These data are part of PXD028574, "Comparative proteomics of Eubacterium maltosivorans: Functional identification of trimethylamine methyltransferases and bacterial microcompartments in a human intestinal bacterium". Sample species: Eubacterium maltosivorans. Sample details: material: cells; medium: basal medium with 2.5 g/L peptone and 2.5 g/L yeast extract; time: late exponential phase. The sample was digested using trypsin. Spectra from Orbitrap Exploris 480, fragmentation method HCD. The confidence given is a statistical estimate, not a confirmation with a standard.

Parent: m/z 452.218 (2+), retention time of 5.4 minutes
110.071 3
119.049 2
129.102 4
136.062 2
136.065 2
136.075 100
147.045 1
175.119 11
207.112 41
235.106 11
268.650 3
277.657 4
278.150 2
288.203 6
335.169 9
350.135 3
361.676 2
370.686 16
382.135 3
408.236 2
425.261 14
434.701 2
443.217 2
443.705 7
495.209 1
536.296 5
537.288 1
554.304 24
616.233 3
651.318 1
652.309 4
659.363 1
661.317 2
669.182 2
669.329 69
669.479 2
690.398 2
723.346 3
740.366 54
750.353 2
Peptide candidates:
1. YADEHIR: confident, 99%
Elemental formula: C39H58N12O13
Calculated mass: 902.4246 Da
Cleavages seen: 6 of 6
Neutral mass: 902.421 Da
Order taken from the database: none
Peak identities:
110.071  immonium H
136.075  immonium Y
175.119  y1
207.112  a2
235.106  b2
268.650  y4-H2O^2+
277.657  y4^2+
288.203  y2
335.169  y5^2+
350.135  b3
361.676  y6-H2O^2+
370.686  y6^2+
382.135  int DEH
408.236  y3-NH3
425.261  y3
443.217  prec-H2O^2+
443.705  prec-NH3^2+
536.296  y4-H2O
554.304  y4
616.233  b5
651.318  y5-H2O
652.309  y5-NH3
669.329  y5
723.346  y6-NH3
740.366  y6